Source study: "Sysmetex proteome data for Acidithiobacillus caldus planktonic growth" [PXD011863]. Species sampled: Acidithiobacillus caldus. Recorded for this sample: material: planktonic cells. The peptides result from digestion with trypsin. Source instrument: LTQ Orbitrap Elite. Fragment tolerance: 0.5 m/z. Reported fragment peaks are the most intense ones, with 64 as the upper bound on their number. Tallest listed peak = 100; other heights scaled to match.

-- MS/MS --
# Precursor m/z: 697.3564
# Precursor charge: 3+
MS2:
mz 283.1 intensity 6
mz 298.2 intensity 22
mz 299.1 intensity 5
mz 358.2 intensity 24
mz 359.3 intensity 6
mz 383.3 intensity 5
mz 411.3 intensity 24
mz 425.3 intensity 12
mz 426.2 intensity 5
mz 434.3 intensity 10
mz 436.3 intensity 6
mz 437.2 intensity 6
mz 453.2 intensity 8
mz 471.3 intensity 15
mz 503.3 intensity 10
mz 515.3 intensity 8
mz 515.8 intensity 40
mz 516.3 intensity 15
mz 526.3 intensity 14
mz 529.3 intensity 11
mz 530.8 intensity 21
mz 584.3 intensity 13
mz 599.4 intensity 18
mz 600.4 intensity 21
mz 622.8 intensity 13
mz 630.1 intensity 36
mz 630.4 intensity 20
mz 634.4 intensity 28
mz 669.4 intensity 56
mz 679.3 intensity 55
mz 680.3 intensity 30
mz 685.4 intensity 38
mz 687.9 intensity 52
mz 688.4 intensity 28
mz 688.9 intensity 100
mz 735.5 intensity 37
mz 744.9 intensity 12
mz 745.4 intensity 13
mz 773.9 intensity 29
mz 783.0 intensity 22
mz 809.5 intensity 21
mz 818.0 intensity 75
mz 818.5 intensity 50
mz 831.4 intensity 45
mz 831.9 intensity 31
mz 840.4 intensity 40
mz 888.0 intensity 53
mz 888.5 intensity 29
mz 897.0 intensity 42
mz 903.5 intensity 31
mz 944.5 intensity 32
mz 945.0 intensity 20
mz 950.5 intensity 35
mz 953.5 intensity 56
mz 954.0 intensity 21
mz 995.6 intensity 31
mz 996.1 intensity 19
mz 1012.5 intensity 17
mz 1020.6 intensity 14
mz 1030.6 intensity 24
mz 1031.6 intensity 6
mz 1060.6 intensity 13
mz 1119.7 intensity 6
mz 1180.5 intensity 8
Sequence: AILLDGGDAWQGSATSLWTK 90%
Molecular formula: C94H144N24O30
Theoretical neutral mass: 2089.0480 Da
Mass error: -0.3 ppm
Matched intensity: 29%
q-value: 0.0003
Observed mass: 2089.047 Da
Stretches of unproven order: A1-I2, G6-W10, S13-A14, S16-L17, W18-K20
Peak identities:
mz,ion
434.3,y3
634.4,y5
735.5,y6
950.5,y9
783.0,y15^2
840.4,y16^2
897.0,y17^2
953.5,y18^2
298.2,b3
411.3,b4
526.3,b5
1012.5,b10
599.4,b12^2
529.3,y4-H2O
773.9,y15-H2O^2
1180.5,b12-NH3
669.4,b14-H2O^2
383.3,a4